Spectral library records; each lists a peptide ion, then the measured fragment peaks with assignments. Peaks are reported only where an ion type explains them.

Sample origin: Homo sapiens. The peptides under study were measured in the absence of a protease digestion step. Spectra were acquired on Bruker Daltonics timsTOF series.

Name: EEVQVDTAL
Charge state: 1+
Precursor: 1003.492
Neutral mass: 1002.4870
#m/z	Intensity	Ion
357.170	25	int EVQ
444.202	21	int QVDT
468.208	59	b(4)-H2O
486.214	87	b(4)
557.283	28	a(5)
567.273	27	b(5)-H2O
585.278	100	b(5)
628.321	17	y(6)-H2O
700.312	39	b(6)
783.339	34	b(7)-H2O
801.354	55	b(7)
872.390	61	b(8)
//
Certainty: 99%

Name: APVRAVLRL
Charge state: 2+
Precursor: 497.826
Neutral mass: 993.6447
#m/z	Intensity	Ion
432.274	2	b(8)++
500.348	1	y(4)
566.371	2	a(6)
571.386	4	y(5)
594.368	3	b(6)
679.455	2	a(7)
707.449	5	b(7)
710.460	5	y(6)-NH3
809.528	6	y(7)-NH3
846.530	1	b(8)-NH3
906.576	7	y(8)-NH3
994.642	100	parent
//
Certainty: 99%

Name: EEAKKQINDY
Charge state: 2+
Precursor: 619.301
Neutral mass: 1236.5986
#m/z	Intensity	Ion
297.102	2	y(2)
411.145	1	y(3)
462.738	1	b(8)-NH3++
498.332	1	int KKQI
519.757	4	b(9)-H2O++
568.298	1	b(5)-H2O
696.366	2	b(6)-H2O
714.366	2	b(6)
780.378	7	y(6)
827.455	6	b(7)
908.476	5	y(7)
924.476	1	b(8)-NH3
941.505	2	b(8)
979.516	6	y(8)
1056.547	10	b(9)
1237.592	100	parent
//
Certainty: 99%

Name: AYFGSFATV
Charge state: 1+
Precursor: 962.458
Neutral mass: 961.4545
#m/z	Intensity	Ion
363.160	79	int GSFA
524.271	57	y(5)
563.278	44	y(6)-H2O
581.278	100	y(6)
645.298	60	a(6)
655.283	58	b(6)-H2O
673.296	75	b(6)
716.329	51	a(7)
726.317	62	b(7)-H2O
728.353	50	y(7)
744.327	85	b(7)
827.367	75	b(8)-H2O
845.379	60	b(8)
944.441	98	parent-H2O
//
Certainty: 99%